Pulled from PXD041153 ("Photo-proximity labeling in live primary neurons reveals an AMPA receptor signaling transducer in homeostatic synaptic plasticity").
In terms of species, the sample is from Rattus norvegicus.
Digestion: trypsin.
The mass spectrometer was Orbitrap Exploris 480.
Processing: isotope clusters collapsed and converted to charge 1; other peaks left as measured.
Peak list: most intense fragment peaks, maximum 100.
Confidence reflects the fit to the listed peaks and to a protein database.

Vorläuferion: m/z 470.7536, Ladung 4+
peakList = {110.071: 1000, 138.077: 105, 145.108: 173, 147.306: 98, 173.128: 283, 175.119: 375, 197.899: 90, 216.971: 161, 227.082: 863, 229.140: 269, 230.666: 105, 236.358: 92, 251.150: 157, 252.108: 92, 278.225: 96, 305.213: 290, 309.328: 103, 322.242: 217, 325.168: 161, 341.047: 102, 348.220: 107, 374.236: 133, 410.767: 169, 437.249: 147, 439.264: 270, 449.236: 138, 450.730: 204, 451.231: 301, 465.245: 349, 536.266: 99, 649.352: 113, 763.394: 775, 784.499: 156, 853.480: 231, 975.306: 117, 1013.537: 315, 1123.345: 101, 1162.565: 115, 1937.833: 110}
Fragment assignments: 175.119: y1 +R; 449.236: y3 +HH; 536.266: y4 +S; 649.352: y5 +L; 763.394: y6 +N; 450.730: y7^2+ +H; 1013.537: y8 +L; 465.245: b1 +[+304.2071]-C[+57.0215]; 437.249: a1; 251.150: internal-LH; 252.108: internal-HN; 110.071: imm(H); 305.213: cleaved tag
First choice: [+304.2071]-C[+57.0215]TTSILHNLSHHR
Est. probability: 99%
Mods: a TMTpro tag on the N-terminus and carbamidomethylation on C1
Precursor mass error: +2.4 ppm
Intensity explained: 46%
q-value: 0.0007
Source protein: Junction plakoglobin (Jup, Q6P0K8)
Species: Rattus norvegicus